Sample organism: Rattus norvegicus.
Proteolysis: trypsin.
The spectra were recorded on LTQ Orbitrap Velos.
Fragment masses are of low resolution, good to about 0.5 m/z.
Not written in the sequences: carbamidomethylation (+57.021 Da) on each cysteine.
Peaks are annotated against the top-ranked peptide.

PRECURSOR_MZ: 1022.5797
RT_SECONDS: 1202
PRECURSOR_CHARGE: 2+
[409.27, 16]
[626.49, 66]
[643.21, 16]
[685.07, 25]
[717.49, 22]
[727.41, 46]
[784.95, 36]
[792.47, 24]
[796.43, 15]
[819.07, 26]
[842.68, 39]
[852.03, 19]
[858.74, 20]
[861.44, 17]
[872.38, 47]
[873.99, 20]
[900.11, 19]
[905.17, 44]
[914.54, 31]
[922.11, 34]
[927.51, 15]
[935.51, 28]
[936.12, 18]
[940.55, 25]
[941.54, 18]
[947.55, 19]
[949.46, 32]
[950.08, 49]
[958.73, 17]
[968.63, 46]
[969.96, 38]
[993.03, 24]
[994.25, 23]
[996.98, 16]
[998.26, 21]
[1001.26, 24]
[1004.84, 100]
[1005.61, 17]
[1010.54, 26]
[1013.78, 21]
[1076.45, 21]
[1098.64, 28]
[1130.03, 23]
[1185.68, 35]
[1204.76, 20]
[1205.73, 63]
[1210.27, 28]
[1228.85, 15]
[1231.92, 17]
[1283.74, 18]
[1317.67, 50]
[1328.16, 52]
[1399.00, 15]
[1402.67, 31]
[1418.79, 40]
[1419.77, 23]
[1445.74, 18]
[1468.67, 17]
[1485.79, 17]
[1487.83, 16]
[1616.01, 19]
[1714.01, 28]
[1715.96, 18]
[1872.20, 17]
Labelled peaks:
| m/z | ion |
|---|---|
| 626.49 | y6 |
| 727.41 | y7 +T |
| 968.63 | y9 +KL |
| 1328.16 | y12 +TEE |
| 1399.00 | y13 +A |
| 1485.79 | y14 +S |
| 872.38 | y16^2 +KE |
| 717.49 | b7 |
| 947.55 | b9 +TE |
| 1076.45 | b10 +E |
| 1204.76 | b11 +K |
| 1317.67 | b12 +L |
| 1418.79 | b13 +T |
| 1714.01 | b16 +PVV |
| 1487.83 | a14 |
| 1013.78 | parent-H2O^2 |
| 1419.77 | b13+i |
Suggested sequence: TTVKESATEEKLTPVVLAK - 99%
Modifications: none | Chemical formula: C90H158N22O31 | Protein's organism: Rattus norvegicus | Neutral mass: 2043.145 Da | Stretches of unproven order: T1-V3, K4-E5, T8-E9, P14-V16, L17-K19